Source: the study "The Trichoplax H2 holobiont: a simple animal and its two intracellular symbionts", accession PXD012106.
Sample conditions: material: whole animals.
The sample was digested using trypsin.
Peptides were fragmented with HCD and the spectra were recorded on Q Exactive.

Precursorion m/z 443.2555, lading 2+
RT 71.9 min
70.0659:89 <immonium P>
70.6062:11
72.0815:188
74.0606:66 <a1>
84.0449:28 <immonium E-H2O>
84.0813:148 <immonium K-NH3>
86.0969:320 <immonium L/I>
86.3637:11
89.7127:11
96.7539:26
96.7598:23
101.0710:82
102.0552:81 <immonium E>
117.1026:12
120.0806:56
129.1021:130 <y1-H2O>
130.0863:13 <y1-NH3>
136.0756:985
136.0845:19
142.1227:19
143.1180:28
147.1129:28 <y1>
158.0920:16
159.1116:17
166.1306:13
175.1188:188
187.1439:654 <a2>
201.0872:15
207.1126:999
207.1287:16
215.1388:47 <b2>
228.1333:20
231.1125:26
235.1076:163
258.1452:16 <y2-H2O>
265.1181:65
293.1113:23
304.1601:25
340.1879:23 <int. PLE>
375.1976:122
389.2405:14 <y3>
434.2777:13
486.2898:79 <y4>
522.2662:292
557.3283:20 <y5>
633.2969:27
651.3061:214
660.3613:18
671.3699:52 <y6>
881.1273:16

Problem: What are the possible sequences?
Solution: TINAPLEK [0.99]